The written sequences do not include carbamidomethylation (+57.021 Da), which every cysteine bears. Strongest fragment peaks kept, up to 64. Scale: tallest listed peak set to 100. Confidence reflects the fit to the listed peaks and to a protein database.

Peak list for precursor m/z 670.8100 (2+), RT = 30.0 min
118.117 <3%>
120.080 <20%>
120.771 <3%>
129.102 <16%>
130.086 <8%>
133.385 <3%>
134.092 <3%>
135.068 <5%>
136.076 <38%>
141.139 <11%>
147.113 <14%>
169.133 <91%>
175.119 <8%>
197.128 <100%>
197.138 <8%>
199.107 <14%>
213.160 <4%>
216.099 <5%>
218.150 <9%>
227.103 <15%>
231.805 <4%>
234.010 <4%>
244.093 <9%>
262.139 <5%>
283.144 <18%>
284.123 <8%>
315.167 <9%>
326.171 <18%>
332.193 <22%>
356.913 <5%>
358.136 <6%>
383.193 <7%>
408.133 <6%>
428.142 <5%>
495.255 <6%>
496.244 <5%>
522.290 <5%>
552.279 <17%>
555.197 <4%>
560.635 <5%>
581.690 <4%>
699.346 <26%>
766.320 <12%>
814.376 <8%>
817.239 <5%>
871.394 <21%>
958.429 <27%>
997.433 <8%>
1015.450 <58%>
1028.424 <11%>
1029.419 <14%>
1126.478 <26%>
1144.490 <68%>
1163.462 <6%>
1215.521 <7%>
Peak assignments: 147.113 (y1); 218.150 (y2); 332.193 (y3); 495.255 (y4); 552.279 (y5); 699.346 (y6); 814.376 (y7); 871.394 (y8); 958.429 (y9); 1015.450 (y10); 1144.490 (y11); 1215.521 (y12); 197.128 (b2); 326.171 (b3); 383.193 (b4); 129.102 (y1-H2O); 130.086 (y1-NH3); 315.167 (y3-NH3); 997.433 (y10-H2O); 1126.478 (y11-H2O); 169.133 (a2); 120.080 (immonium F); 136.076 (immonium Y)
Proposed sequence: (+26)-VAEGSGDFGYNAK [strong, 85%]
Calculated monoisotopic mass: 1339.6044 Da; Backbone bonds with an ion: 12 of 12; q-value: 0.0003; Neutral mass: 1339.605 Da; Residues whose order the peaks leave open: none

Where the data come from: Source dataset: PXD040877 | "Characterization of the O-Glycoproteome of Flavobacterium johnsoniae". Organism of origin: Flavobacterium johnsoniae UW101. The sample: strain: UW101; extract: SDS-PAGE gel bands, trypsin digest. Digest: trypsin. Acquisition instrument: Orbitrap Fusion Lumos.